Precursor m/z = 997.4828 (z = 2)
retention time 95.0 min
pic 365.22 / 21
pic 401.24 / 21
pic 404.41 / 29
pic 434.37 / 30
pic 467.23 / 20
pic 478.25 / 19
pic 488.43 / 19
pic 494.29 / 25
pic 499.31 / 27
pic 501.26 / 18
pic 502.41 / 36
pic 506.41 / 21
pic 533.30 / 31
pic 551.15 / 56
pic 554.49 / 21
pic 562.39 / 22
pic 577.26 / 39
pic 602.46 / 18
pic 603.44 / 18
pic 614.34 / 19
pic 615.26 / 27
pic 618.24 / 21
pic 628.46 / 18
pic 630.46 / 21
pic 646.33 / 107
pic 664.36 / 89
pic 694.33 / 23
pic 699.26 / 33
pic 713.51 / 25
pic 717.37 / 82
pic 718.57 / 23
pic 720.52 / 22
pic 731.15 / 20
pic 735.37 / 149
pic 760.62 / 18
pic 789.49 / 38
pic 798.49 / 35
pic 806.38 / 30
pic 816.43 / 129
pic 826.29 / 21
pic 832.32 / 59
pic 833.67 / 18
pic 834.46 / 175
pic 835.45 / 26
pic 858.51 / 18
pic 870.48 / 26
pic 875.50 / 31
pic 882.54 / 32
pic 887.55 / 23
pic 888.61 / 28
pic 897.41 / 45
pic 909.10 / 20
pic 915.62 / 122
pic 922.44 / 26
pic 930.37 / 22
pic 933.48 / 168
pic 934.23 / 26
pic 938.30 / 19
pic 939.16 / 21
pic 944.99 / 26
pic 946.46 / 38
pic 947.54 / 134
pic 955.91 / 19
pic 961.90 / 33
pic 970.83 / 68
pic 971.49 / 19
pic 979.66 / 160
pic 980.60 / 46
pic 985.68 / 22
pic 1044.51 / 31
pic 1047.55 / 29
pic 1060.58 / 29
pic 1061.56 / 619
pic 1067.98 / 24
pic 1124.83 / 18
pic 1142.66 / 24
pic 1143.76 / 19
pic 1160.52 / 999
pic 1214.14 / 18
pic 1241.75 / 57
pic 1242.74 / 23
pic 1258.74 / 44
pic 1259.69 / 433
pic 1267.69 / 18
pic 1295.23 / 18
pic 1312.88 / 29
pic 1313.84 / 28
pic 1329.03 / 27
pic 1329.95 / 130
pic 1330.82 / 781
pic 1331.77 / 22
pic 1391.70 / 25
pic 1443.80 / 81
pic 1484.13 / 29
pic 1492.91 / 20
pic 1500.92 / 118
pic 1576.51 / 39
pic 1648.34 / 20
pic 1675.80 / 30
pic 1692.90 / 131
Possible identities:
1) GYDSAGIAVVNDDNTTVFK[Label:13C(6)15N(2)]: 99%
Modifications: a heavy SILAC label on K19; Molecular formula: C80[13C]6H132N20[15N]2O32; Mass error: -0.5 ppm; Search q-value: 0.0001; From protein: Glutamine--fructose-6-phosphate aminotransferase [isomerizing] (glmS, P64227); Measured neutral mass: 1992.951 Da
Explained peaks:
401.24	y3
494.29	b5
502.41	y4
533.30	b6-18
551.15	b6
630.46	y11^2+
646.33	b7-18
664.36	b7
717.37	b8-18 or y6
735.37	b8
816.43	b9-18
834.46	b9
835.45	b9 iso1
887.55	y17^2+
915.62	b10-18
933.48	b10
947.54	y8
1044.51	y9-17
1047.55	b11
1061.56	y9
1142.66	y10-18
1143.76	y10-18 iso1
1160.52	y10
1241.75	y11-18
1259.69	y11
1330.82	y12
1331.77	y12 iso1
1391.70	b14
1443.80	y13
1500.92	y14
1675.80	b17-17
1692.90	b17

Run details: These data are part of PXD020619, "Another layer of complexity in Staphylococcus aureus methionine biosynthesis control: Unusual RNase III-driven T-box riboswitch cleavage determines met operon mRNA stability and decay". The sample material stems from Staphylococcus aureus subsp. aureus str. Newman. Protease for the digest: trypsin. Method used for fragmentation: CID. Fragments were measured at unit resolution, so match them within 0.5 m/z.